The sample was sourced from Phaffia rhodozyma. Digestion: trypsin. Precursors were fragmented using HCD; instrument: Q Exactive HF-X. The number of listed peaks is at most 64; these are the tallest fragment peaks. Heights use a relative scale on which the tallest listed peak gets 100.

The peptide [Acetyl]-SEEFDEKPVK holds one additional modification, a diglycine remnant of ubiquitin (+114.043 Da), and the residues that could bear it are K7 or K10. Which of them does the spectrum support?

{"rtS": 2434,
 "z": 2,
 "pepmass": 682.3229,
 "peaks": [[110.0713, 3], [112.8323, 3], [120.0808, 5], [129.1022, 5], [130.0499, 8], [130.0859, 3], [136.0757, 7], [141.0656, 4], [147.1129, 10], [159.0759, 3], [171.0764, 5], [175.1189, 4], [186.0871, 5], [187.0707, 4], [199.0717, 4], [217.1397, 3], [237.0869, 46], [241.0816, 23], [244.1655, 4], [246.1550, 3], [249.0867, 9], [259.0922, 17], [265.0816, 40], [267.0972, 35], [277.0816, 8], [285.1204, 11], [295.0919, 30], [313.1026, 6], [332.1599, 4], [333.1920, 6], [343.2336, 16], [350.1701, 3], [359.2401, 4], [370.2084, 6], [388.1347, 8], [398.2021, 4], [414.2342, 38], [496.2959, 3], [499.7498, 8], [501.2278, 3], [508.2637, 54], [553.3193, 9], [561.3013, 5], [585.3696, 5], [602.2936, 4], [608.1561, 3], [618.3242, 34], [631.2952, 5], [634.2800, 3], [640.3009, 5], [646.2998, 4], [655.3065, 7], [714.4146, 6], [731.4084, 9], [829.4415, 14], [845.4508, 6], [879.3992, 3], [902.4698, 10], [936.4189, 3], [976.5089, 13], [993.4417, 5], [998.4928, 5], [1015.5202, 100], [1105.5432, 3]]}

It sits on K7: [Acetyl]-SEEFDEK[GG]PVK. A modification at K7 accounts for y1 at 147.1129 and y3 at 343.2336, whereas one at K10 does not.

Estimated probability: 99%
Matched peaks: 147.11 y1 | 343.23 y3 | 585.37 y4 | 714.41 y5 | 829.44 y6 | 976.51 y7 | 1105.54 y8 | 130.05 b1 | 259.09 b2 | 388.13 b3 | 129.10 y1-H2O | 130.09 y1-NH3 | 241.08 b2-H2O | 120.08 imm F